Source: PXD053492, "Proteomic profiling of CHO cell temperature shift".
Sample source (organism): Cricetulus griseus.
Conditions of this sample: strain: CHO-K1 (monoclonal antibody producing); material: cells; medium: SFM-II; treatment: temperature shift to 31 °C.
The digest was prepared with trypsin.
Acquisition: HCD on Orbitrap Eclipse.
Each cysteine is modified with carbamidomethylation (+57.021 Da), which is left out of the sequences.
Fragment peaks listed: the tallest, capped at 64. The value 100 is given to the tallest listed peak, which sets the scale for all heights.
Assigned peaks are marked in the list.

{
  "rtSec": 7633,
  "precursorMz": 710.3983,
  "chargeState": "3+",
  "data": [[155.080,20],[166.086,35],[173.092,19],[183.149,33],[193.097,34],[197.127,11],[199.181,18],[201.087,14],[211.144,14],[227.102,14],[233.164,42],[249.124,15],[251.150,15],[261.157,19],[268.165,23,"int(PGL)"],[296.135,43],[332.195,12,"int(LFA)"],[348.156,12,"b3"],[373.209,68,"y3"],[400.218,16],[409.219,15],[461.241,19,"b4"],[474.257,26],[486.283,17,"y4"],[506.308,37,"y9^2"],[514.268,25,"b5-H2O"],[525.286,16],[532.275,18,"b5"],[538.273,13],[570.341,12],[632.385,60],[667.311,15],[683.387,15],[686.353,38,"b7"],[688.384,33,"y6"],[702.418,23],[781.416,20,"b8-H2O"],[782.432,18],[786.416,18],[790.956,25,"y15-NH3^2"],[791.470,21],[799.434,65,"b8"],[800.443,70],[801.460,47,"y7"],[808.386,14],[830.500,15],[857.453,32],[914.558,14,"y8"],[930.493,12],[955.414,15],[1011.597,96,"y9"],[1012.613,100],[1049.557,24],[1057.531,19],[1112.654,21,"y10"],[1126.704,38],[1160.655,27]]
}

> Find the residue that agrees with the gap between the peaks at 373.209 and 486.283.
The gap is 113.074, which matches leucine or isoleucine (L/I), residue mass 113.084.

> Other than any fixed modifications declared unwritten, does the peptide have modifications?
Yes, specifically oxidation on M2.

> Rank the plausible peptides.
1) VM(+15.99)TIAPGLFATPLLTTLPEK	confident

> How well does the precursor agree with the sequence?
The computed m/z is 710.4024; the error is therefore -5.8 ppm.

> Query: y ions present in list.
y3, y4, y6, y7, y8, y9 and y10.

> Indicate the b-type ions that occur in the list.
b3, b4, b5, b7 and b8.

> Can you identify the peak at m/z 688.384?
The peak at m/z 688.384 comes from y6, that is, the last 6 residues (TTLPEK), charge 1+.